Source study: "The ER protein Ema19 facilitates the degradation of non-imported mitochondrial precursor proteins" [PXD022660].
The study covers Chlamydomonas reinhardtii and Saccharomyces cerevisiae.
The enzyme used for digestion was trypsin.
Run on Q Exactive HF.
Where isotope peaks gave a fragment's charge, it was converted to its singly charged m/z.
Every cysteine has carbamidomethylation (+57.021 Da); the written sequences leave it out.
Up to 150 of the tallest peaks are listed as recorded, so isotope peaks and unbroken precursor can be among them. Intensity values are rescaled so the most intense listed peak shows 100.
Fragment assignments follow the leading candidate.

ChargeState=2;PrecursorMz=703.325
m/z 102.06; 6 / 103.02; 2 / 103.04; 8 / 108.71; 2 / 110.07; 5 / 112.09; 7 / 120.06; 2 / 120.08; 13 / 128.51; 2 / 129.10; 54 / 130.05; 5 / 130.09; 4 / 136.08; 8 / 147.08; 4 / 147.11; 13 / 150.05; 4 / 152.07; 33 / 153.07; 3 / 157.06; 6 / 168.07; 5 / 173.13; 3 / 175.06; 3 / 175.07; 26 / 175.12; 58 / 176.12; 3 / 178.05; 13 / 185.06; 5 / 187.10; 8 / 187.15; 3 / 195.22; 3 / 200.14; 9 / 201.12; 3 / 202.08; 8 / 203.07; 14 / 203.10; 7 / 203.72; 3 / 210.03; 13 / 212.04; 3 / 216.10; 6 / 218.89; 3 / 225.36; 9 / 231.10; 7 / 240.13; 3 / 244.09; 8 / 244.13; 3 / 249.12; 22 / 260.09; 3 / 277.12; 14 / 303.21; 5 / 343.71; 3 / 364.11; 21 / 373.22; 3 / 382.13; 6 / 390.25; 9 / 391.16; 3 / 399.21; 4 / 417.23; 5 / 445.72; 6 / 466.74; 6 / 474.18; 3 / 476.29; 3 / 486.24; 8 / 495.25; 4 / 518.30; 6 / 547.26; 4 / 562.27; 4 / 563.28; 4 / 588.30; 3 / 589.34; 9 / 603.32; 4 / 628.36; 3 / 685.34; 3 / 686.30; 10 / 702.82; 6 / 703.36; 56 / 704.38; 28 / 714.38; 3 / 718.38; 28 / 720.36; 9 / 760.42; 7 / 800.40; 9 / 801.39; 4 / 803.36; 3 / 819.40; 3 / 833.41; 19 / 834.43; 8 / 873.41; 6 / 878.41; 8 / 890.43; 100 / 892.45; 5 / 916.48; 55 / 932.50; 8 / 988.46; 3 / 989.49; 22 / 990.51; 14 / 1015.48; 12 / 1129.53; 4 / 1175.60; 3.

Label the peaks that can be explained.
175.12 -> y1 +R | 399.21 -> y3 +SH | 486.24 -> y4 +S | 800.40 -> y7 +SNL | 1015.48 -> y9 +SQ | 1129.53 -> y10 +N | 277.12 -> b2 +FE | 391.16 -> b3 +N | 249.12 -> a2 | 102.06 -> imm. E | 110.07 -> imm. H | 112.09 -> imm. R-NH3 | 120.08 -> imm. F | 176.12 -> y1 M+1

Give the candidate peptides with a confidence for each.
FENSQSNLSSHR, confident, 99%

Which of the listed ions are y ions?
y1, y3, y4, y7, y9 and y10.